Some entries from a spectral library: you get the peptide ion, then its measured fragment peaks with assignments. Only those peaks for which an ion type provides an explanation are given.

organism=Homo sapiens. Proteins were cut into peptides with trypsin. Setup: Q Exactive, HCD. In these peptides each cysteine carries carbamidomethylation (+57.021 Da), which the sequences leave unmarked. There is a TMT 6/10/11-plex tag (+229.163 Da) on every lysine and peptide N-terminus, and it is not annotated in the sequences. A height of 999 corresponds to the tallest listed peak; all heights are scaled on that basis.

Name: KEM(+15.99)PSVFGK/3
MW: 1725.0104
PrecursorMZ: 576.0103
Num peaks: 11
120.081 120 imm. F
230.170 999 intact tag
358.739 403 b2++
376.276 599 y1
432.258 61 b3++
433.297 477 y2
554.677 953 parent-CH4SO+++
580.365 393 y3
679.435 134 y4
716.470 39 b2
766.464 50 y5
Estimated confidence: 0.99

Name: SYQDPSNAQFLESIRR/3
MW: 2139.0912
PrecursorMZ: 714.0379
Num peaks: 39
120.081 103 imm. F
136.076 87 imm. Y
158.092 42 y1-NH3
175.119 347 y1
185.092 51 internal PS
230.170 337 intact tag
266.171 82 y4++
281.125 51 internal PSN-H2O
289.207 51 a1
299.135 70 internal PSN
317.203 129 b1
370.173 67 internal PSNA
452.271 44 a2
460.770 38 y7++
480.266 149 b2
514.311 70 y4-NH3
531.335 51 y4
560.316 42 y9++
580.329 38 a3
608.325 180 b3
643.353 108 y5-NH3
660.380 45 y5
660.853 40 y11++
700.375 57 y12-H2O++
700.871 97 y12-NH3++
705.341 45 b4-H2O
706.328 46 b4-NH3
709.381 838 y12++
723.352 999 b4
756.435 82 y6-NH3
773.463 40 y6
889.429 45 b6-H2O
903.508 141 y7-NH3
907.436 72 b6
920.533 60 y7
1021.475 45 b7
1031.566 39 y8-NH3
1092.515 50 b8
1102.598 41 y9-NH3
Estimated confidence: 0.99

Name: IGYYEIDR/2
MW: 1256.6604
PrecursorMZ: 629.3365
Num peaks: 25
136.076 228 imm. Y
158.092 97 y1-NH3
175.119 699 y1
230.170 999 intact tag
273.119 108 y2-NH3
290.145 21 y2
293.113 81 internal YE
315.259 151 a1
343.254 158 b1
384.155 24 internal GYY
386.203 44 y3-NH3
400.276 176 b2
403.230 137 y3
513.197 52 internal GYYE
532.271 35 y4
535.344 95 a3
563.339 243 b3
695.334 38 y5
698.408 62 a4
726.401 172 b4
827.451 98 a5
855.445 288 b5
915.419 213 y7
968.523 49 b6
1083.554 104 b7
Estimated confidence: 0.99

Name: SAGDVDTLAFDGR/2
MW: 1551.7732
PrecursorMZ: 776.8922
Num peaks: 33
120.081 37 imm. F
158.092 82 y1-NH3
175.119 150 y1
215.114 83 y2-NH3
230.170 523 intact tag
232.140 999 y2
289.207 82 a1
317.202 178 b1
330.141 64 y3-NH3
360.244 68 a2
388.239 89 b2
401.203 28 internal DTLA
445.261 30 b3
477.209 37 y4-NH3
494.235 26 y4
560.286 429 b4
565.272 31 y5
659.355 39 b5
756.374 35 b6-H2O
774.382 441 b6
779.405 334 y7
847.435 29 a7
857.418 99 b7-H2O
875.430 228 b7
894.428 38 y8
960.521 22 a8
970.504 26 b8-H2O
988.512 91 b8
993.497 160 y9
1059.550 80 b9
1165.546 94 y11
1236.587 72 y12
1321.649 82 b11
Estimated confidence: 0.99

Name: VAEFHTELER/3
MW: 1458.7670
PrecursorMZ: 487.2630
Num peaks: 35
120.081 329 imm. F
158.092 94 y1-NH3
175.119 606 y1
215.139 95 internal EL-CO
225.123 48 internal EL-H2O
230.170 447 intact tag
231.097 123 internal TE
239.112 41 internal HT
243.133 47 internal EL
285.135 80 internal FH
287.134 62 y2-NH3
301.244 165 a1
304.162 45 y2
329.239 340 b1
372.280 45 a2
383.695 147 y6-H2O++
392.700 50 y6++
400.219 77 y3-NH3
400.276 376 b2
407.226 51 b5++
417.245 146 y3
448.744 62 b6-H2O++
457.228 48 y7-H2O++
481.257 72 parent-H2O+++
501.323 268 a3
513.265 56 b7-H2O++
528.276 54 y4-H2O
529.318 999 b3
546.288 198 y4
629.326 70 y5-H2O
647.336 511 y5
648.392 240 a4
676.387 431 b4
766.385 60 y6-H2O
784.391 80 y6
Estimated confidence: 0.99